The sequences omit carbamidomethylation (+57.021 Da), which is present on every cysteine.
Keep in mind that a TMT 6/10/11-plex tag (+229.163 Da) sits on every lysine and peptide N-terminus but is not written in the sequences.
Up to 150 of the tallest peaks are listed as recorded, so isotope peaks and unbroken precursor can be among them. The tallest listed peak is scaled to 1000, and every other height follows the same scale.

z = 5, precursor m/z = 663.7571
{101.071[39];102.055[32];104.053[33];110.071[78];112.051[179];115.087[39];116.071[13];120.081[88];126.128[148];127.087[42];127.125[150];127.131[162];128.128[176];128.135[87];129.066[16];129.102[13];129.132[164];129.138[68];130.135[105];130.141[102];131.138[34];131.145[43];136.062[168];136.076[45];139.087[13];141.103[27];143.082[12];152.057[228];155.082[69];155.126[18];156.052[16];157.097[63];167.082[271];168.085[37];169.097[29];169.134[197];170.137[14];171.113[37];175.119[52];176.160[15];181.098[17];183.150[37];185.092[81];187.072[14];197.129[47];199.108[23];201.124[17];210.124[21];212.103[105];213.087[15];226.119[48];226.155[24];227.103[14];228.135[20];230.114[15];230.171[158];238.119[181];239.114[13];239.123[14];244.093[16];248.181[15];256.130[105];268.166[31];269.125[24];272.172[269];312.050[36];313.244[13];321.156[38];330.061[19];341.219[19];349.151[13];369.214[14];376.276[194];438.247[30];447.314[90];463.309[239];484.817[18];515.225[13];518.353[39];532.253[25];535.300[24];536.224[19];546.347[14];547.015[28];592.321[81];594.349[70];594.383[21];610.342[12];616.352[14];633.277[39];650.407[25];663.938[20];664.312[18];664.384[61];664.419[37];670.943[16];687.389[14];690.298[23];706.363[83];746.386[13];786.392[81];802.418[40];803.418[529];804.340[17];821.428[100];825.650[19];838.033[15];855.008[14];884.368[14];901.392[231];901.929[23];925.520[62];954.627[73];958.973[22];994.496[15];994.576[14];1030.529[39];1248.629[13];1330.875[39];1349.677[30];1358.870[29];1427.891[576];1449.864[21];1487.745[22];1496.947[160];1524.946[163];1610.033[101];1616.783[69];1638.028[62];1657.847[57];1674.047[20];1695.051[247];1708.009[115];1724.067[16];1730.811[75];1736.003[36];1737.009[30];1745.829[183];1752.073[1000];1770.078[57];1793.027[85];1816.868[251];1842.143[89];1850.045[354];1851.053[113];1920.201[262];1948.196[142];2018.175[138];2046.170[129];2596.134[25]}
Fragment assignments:
m/z 126.128: reporter
m/z 127.087: internal GP-CO
m/z 127.125: reporter
m/z 127.131: reporter
m/z 128.128: reporter
m/z 128.135: reporter
m/z 129.132: reporter
m/z 129.138: reporter
m/z 130.135: reporter
m/z 130.141: reporter
m/z 131.138: reporter
m/z 131.145: reporter
m/z 155.082: internal GP
m/z 157.097: internal PS-CO
m/z 167.082: internal PS-H2O
m/z 168.085: internal PS-H2O 13C
m/z 169.134: internal PV-CO
m/z 170.137: internal PV-CO 13C
m/z 171.113: internal LG
m/z 175.119: y1
m/z 185.092: internal PS
m/z 197.129: internal PV
m/z 212.103: internal PN
m/z 228.135: internal LGG
m/z 230.171: cleaved tag
m/z 238.119: internal PSA-H2O
m/z 239.123: internal PSA-H2O 13C
m/z 256.130: internal PSA
m/z 268.166: internal PLG
m/z 269.125: internal PNG
m/z 272.172: y2
m/z 369.214: internal PSAL
m/z 438.247: y4-H3PO4
m/z 535.300: y5-H3PO4
m/z 536.224: y4
m/z 592.321: y6-H3PO4
m/z 633.277: y5
m/z 690.298: y6
m/z 706.363: y7-H3PO4
m/z 803.418: y8-H3PO4
m/z 804.340: y7
m/z 884.368: y8-NH3
m/z 901.392: y8
m/z 925.520: b13(2+)
m/z 954.627: b4
m/z 1330.875: a8
m/z 1358.870: b8
m/z 1427.891: b9-H3PO4
m/z 1524.946: b10-H3PO4
m/z 1638.028: b11-H3PO4
m/z 1695.051: b12-H3PO4
m/z 1708.009: a11
m/z 1736.003: b11
m/z 1737.009: b11 13C
m/z 1752.073: b13-H3PO4
m/z 1793.027: b12
m/z 1850.045: b13
m/z 1851.053: b13 13C
m/z 1948.196: b15-H3PO4
m/z 2018.175: a15
m/z 2046.170: b15
Call: NKPRPPPLS[Phospho]PLGGPVPSALPNGPPS[Phospho]PR (almost certain, 99%)
Formula: C138[13C]8H240N38[15N]2O43P2 | Calculated mass: 3313.7507 Da | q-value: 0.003 | From protein: Cdc42-interacting protein 4 (TRIP10, Q15642) | Measured neutral mass: 3313.749 Da | Residues whose order the peaks leave open: N1-R4, P5-L8, S9-L11, P14-V15, P16-L19, P24-S25

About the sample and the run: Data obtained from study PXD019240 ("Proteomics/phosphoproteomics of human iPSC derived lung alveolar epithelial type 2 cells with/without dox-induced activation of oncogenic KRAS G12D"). This sample is of Homo sapiens origin. Experimental condition: strain: iPSC line with NKX2-1 GFP and SFTPC tdTomato reporters; material: iPSC-derived alveolar epithelial type 2 cells; genotype: doxycycline-inducible KRAS G12D in AAVS1; extract: phosphopeptide enrichment; tmt mix: doxycycline vs vehicle. Enzyme used for proteolysis: trypsin. Instrument for these spectra: Q Exactive HF-X. The peak lists were processed by MaxQuant, which moves fragments of known charge to their 1+ m/z.